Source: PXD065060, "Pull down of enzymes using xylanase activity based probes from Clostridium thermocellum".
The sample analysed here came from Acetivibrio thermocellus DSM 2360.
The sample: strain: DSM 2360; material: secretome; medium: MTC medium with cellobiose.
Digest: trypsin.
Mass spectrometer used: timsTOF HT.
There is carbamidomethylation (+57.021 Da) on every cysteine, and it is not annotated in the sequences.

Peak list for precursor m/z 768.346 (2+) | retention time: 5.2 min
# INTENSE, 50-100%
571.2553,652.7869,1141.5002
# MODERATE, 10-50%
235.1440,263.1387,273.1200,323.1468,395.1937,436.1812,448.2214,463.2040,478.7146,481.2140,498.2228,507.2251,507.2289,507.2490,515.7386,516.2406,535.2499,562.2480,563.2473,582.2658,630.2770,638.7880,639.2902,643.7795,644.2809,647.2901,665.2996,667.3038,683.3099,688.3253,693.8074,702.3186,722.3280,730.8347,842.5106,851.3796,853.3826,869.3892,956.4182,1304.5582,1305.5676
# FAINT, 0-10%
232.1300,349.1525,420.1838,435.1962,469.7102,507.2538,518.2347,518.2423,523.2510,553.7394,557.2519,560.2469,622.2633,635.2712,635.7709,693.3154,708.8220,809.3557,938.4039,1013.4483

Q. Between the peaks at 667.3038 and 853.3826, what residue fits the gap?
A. Between the peaks lies a gap of 186.0788, matching tryptophan (W), for which the residue mass is 186.0793.

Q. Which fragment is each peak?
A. 232.13 [y3]; 395.19 [y4]; 523.25 [y5]; 667.30 [y7]; 853.38 [y8]; 323.15 [b3]; 481.21 [b5]; 582.27 [b6]; 683.31 [b7]; 869.39 [b8]; 435.20 [b8++]; 956.42 [b9]; 478.71 [b9++]; 1013.45 [b10]; 507.23 [b10++]; 1141.50 [b11]; 571.26 [b11++]; 1304.56 [b12]; 652.79 [b12++]; 702.32 [b13++]; 730.83 [b14++]; 563.25 [y6-NH3]; 463.20 [b5-H2O]; 665.30 [b7-H2O]; 851.38 [b8-H2O]; 938.40 [b9-H2O]; 469.71 [b9-H2O++]; 498.22 [b10-H2O++]; 562.25 [b11-H2O++]; 643.78 [b12-H2O++]; 644.28 [b12-NH3++]; 693.32 [b13-H2O++]; 693.81 [b13-NH3++]; 722.33 [b14-NH3++]; 235.14 [internal YV-CO]; 263.14 [internal YV]; 273.12 [internal SGQ]; 349.15 [internal GQY]; 436.18 [internal SGQY]; 448.22 [internal GQYV]; 1305.57 [b12 iso1]

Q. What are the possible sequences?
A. NAHSATTWSGQYVGG
How sure: 0.99
Could also be: none found

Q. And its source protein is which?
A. Streptavidin (P22629, Streptomyces avidinii), residues 109 to 123.